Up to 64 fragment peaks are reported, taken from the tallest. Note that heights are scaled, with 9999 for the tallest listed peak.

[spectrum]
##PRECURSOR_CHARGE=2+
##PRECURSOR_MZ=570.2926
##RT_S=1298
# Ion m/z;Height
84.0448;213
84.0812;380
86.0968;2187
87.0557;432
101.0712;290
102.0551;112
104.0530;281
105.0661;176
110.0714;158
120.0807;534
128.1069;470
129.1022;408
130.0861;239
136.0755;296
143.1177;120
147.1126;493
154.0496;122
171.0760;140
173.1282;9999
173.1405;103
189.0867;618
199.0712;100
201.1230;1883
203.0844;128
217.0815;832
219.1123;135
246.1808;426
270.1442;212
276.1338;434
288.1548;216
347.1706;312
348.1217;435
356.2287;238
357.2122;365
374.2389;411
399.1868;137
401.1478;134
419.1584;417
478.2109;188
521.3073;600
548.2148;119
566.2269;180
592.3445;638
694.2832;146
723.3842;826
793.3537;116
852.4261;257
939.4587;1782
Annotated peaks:
ion	m/z
imm. E-H2O	84.04
imm. K-NH3	84.08
imm. L/I	86.10
imm. Q	101.07
imm. E	102.06
imm. M	104.05
imm. F	120.08
y1-H2O	129.10
y1-NH3	130.09
y1	147.11
a2	173.13
int SE-CO	189.09
int SE-H2O	199.07
b2	201.12
int MA	203.08
int SE	217.08
int AF	219.11
y2	246.18
b3-H2O	270.14
int FQ	276.13
b3	288.15
int AFQ	347.17
int SEM	348.12
y3-H2O	356.23
y3-NH3	357.21
y3	374.24
b4-H2O	399.19
int SEMA	419.16
int MAFQ	478.21
y4	521.31
y5	592.34
y6	723.38
y7	852.43
y8	939.46
Possible sequences:
  SISEMAFQVK (very strong, 99%)
Monoisotopic mass: 1138.5692 Da
Precursor error: +1.2 ppm
Matched intensity: 91%
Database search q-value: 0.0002
Protein's organism: Acetivibrio thermocellus
Precursor neutral mass: 1138.571 Da
Order taken from the database: S1-I2

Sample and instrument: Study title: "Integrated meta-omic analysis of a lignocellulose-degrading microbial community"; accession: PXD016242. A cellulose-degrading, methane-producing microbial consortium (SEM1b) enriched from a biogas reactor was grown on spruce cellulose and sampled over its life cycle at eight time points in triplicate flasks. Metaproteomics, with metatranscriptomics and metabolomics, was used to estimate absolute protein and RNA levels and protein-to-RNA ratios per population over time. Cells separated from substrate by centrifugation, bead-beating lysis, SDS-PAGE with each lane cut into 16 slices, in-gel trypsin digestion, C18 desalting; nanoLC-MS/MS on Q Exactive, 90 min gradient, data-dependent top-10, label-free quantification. Conditions of this sample: organism: SEM1b microbial consortium (Ruminiclostridium thermocellum, Coprothermobacter proteolyticus, Methanothermobacter thermautotrophicus and others); material: cells from culture; medium: spruce cellulose medium; time: 13 h. The protease used was trypsin. Setup: Q Exactive, HCD.